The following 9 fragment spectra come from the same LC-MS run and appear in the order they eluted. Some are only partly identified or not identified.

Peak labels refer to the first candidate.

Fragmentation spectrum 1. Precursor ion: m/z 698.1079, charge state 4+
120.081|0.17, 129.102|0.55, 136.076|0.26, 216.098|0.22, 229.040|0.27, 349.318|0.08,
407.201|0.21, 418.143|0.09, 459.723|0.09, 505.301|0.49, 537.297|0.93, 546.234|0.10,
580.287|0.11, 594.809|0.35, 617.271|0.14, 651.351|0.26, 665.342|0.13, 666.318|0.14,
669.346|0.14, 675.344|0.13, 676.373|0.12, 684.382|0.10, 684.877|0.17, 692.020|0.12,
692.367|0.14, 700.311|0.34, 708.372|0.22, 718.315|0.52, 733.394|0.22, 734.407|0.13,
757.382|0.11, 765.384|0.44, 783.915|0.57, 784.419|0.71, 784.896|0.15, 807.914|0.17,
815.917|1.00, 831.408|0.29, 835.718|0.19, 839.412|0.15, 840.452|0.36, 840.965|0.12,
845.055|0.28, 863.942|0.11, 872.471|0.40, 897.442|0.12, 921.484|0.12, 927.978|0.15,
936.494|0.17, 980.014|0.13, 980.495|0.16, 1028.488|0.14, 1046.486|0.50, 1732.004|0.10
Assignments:
216.098  int SQ
407.201  b8-H2O++
459.723  b9++
505.301  y9-CH4SO++
537.297  y9++
546.234  b5+
580.287  b11++
594.809  y10++
617.271  b6+
651.351  y11++
676.373  y12-CH4SO++
700.311  b7-H2O+
708.372  y12++
718.315  b7+
733.394  y13-CH4SO++
765.384  y13++
783.915  y14-CH4SO++
784.419  y14-CH4SO++ isotope
815.917  y14++
831.408  b8+
863.942  y15-NH3++
872.471  y15++
927.978  y16-NH3++
936.494  y16++
980.014  y17++
1028.488  b10-H2O+
1046.486  b10+
Leading candidate: KAC[Carbamidomethyl]ADATLSQITNNIDPVGRIQM[Oxidation]RT
Confidence: 0.98
Next best: nothing close
Calculated mass: 2788.3960 Da
Matched intensity: 66%
From protein: Guanine nucleotide-binding protein G(I)/G(S)/G(T) subunit beta-1 (GNB1, P62873)
Location: 23-47

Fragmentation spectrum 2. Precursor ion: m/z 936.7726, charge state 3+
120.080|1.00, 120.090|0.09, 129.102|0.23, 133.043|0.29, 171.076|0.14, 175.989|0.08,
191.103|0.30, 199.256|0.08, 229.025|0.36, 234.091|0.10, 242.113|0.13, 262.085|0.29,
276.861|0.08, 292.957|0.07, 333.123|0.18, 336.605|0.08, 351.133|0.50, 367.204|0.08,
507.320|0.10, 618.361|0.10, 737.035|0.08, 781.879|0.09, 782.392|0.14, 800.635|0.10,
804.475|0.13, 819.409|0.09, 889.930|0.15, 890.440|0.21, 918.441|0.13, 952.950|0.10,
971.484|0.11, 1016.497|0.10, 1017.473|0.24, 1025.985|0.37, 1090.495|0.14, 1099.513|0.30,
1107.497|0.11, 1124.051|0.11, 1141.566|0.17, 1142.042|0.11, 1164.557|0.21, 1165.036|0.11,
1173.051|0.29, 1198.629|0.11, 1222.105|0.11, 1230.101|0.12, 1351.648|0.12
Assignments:
120.080  imm. F
133.043  imm. C(cam)
191.103  y2+
234.091  int C[Carbamidomethyl]T-CO
262.085  int C[Carbamidomethyl]T
333.123  y3-H2O+
351.133  y3+
367.204  b3+
804.475  b8+
889.930  b18++
918.441  b19++
952.950  b20-H2O++
1017.473  b21-NH3++
1025.985  b21++
1099.513  b22++
1173.051  b23++
Leading candidate: KHTGPGILSM[Oxidation]ANAGPNTN[Deamidated]GSQFFIC[Carbamidomethyl]TA
Confidence: 0.45
Next best: KHTGPGILSM[Oxidation]ANAGPN[Deamidated]TNGSQFFIC[Carbamidomethyl]TA [0.25]; KHTGPGILSM[Oxidation]AN[Deamidated]AGPNTNGSQFFIC[Carbamidomethyl]TA [0.20]
From protein: Peptidyl-prolyl cis-trans isomerase A (PPIA, P62937)
Location: 91-117

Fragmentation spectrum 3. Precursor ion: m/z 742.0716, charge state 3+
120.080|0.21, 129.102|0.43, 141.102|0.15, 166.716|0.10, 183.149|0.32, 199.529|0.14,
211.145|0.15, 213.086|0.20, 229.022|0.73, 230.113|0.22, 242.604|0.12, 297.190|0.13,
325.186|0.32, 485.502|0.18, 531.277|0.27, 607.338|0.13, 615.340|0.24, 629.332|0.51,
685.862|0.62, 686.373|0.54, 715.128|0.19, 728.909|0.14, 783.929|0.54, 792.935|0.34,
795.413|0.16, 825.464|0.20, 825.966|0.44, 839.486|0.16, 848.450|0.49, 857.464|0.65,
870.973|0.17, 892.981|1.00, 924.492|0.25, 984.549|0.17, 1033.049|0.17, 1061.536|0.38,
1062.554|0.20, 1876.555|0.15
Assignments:
183.149  int PL-CO
211.145  int PL
213.086  y2-NH3+
230.113  y2+
325.186  b6-NH3++
531.277  b9++
629.332  b11++
783.929  b14-H2O++
792.935  b14++
848.450  b15-H2O++
857.464  b15++
892.981  b16++
1061.536  b9+
Leading candidate: ELRVAPEEHPVLLTEAPLNP
Confidence: 0.90
Next best: nothing close
Calculated mass: 2223.1899 Da
Matched intensity: 47%

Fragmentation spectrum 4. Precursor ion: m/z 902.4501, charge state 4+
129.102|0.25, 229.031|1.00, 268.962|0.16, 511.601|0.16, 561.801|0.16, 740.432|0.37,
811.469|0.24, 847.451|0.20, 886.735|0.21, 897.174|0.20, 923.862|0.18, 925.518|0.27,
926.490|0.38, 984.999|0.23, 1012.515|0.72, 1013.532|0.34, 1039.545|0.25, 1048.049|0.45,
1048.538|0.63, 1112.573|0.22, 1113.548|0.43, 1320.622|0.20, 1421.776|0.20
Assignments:
561.801  b10-H2O++
740.432  b6+
811.469  b7+
847.451  y16++
925.518  b8+
926.490  y18++
1012.515  y20++
1039.545  b9+
1048.049  y21++
1112.573  y22++
Leading candidate: KLVQD[Carbamidomethyl]VANNTNEEAGDGTTTATVLARSIAKEGFE
Confidence: 0.25
Next best: [Carbamidomethyl]-KLVQDVANNTNEEAGDGTTTATVLARSIAKEGFE [0.10]

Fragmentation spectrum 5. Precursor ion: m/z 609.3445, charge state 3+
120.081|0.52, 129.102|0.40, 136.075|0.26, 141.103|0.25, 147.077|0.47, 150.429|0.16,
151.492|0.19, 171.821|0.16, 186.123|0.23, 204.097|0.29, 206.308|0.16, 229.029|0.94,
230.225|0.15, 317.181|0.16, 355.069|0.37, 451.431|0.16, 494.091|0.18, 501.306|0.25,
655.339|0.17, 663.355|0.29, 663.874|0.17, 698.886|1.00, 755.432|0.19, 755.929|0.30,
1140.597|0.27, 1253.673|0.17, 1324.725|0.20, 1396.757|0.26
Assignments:
120.081  imm. F
147.077  y2+
204.097  y3+
317.181  y4+
501.306  y6+
663.355  b11++
698.886  b12++
755.432  b13++
755.929  b13++ isotope
1396.757  b12+
Leading candidate: KALESPE[Carbamidomethyl]RPFLAILGGA
Confidence: 0.10
Next best: KALE[Carbamidomethyl]SPERPFLAILGGA [0.10]; K[Carbamidomethyl]ALESPERPFLAILGGA [0.05]; [Carbamidomethyl]-KALESPERPFLAILGGA [0.05]

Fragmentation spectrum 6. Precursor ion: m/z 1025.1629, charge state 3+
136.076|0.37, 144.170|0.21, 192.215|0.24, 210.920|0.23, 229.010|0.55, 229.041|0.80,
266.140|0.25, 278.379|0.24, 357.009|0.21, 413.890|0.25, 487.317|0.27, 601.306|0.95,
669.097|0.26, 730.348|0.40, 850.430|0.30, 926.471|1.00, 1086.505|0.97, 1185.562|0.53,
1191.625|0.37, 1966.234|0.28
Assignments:
136.076  imm. Y
601.306  y5+
730.348  y6+
850.430  b7+
926.471  y8+
1086.505  y9+
1185.562  y10+
1191.625  b10+
Leading candidate: KSQTIYEIIDNSQGFYVC[Carbamidomethyl]PVEPQNRS with an M+1 precursor
Confidence: 0.90
Next best: nothing close
Calculated mass: 3071.4658 Da
Matched intensity: 56%
From protein: Phosphoserine aminotransferase (PSAT1, Q9Y617)
Location: 274-299

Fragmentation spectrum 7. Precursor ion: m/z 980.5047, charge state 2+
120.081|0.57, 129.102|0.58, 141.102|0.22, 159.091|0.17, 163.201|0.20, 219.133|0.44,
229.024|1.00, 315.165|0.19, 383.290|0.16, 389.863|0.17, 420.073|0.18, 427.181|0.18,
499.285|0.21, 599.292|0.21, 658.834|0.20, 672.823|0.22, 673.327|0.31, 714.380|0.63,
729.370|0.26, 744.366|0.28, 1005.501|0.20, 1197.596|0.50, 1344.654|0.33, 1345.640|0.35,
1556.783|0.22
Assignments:
120.081  imm. F
219.133  y2+
315.165  b2+
427.181  int PDVD
499.285  b4+
599.292  b11++
672.823  b12++
673.327  b12++ isotope
714.380  b6+
729.370  b13++
1197.596  b11+
1344.654  b12+
1556.783  b14+
Leading candidate: KE[Carbamidomethyl]LASQPDVDGFLVGGASL
Confidence: 0.30
Next best: [Carbamidomethyl]-KELASQPDVDGFLVGGASL [0.10]

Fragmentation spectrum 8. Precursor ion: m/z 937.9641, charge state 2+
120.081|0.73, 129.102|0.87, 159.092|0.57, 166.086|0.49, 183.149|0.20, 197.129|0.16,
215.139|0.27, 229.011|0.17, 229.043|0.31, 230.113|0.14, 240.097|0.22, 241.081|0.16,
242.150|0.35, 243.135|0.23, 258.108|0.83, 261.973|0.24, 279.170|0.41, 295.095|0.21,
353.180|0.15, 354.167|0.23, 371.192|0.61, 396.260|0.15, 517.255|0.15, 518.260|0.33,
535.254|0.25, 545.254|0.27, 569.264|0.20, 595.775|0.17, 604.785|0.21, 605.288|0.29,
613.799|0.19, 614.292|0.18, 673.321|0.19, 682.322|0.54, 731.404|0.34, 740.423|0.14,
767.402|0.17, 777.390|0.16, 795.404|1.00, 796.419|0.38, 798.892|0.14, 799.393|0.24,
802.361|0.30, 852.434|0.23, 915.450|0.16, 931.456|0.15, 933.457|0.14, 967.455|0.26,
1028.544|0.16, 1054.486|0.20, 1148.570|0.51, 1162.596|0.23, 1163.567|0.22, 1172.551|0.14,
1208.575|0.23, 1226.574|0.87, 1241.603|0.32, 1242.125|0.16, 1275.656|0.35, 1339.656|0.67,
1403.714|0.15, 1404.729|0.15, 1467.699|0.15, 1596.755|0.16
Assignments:
120.081  imm. F
166.086  y1+
215.139  int EL-CO
230.113  int QE-CO
240.097  int QE-H2O
242.150  int IQ
243.135  int EL
258.108  int QE
279.170  y2+
353.180  int IQE-H2O
371.192  int IQE
518.260  y4-H2O+
535.254  b5+
569.264  b11-H2O++
604.785  b12-H2O++
605.288  b12-H2O++ isotope
682.322  b6+
731.404  b7-CH4SO+
777.390  b7-H2O+
795.404  b7+
852.434  b8+
967.455  b9+
1054.486  b10+
1226.574  b12+
1275.656  b13-CH4SO+
1339.656  b13+
1403.714  b14-CH4SO+
1404.729  b14-CH4SO+ isotope
1596.755  b15+
Leading candidate: KM[Oxidation]SATFIGN[Deamidated]STAIQELF
Confidence: 0.99
Next best: nothing close
Calculated mass: 1873.9132 Da
Matched intensity: 56%

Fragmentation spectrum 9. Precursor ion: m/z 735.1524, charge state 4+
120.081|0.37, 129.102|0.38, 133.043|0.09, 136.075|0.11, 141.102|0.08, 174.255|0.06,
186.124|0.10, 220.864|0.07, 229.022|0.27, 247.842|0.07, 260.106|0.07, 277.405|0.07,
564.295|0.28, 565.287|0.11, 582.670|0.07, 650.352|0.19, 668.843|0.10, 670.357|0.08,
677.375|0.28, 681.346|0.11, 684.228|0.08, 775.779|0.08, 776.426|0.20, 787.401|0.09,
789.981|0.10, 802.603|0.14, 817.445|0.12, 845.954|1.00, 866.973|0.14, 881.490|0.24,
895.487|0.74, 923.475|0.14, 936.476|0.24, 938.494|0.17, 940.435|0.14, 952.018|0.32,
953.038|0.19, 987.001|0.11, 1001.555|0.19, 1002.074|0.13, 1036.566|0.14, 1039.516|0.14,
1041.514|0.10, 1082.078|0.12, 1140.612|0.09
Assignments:
120.081  imm. F
133.043  imm. C(cam)
260.106  int VC[Carbamidomethyl]
564.295  y5+
650.352  b5+
677.375  y6+
845.954  b14++
895.487  b15++
936.476  y8+
952.018  b16++
1001.555  b17++
Leading candidate: KLH[Carbamidomethyl]VDPENFRLLGNVLVC[Carbamidomethyl]VLARNFG
Confidence: 0.15
Next best: KLHVD[Carbamidomethyl]PENFRLLGNVLVC[Carbamidomethyl]VLARNFG [0.10]; K[Carbamidomethyl]LHVDPENFRLLGNVLVC[Carbamidomethyl]VLARNFG [0.05]

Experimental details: Source organism: Homo sapiens. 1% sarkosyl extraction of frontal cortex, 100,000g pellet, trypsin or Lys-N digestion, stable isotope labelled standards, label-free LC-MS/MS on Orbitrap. The sample: material: frontal cortex; clinical group: Alzheimer's disease. Cleavage enzyme: Lys-N. Fragmentation: HCD; instrument: Orbitrap Eclipse.